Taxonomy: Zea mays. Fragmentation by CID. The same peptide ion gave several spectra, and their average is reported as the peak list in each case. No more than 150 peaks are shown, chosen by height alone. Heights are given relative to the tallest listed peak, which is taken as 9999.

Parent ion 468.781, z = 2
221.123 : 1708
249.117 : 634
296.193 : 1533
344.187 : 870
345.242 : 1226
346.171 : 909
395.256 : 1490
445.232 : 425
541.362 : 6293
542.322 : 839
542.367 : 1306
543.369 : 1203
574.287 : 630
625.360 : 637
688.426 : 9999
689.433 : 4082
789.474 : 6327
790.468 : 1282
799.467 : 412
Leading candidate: FTFPVVVK
Confidence: almost certain
Modified residues: none
Chemical formula: C48H73N9O10
Theoretical neutral mass: 935.5480 Da
Backbone bonds with an ion: 4 of 7
Fragment ions:
* 221.123 = a2
* 249.117 = b2
* 296.193 = int. PVV
* 344.187 = int. FPV
* 345.242 = y3
* 346.171 = int. TFP
* 395.256 = int. PVVV
* 445.232 = int. TFPV
* 541.362 = y5
* 542.367 = y5 M+1
* 574.287 = b5-18
* 688.426 = y6
* 689.433 = y6 M+1
* 789.474 = y7
* 790.468 = y7 M+1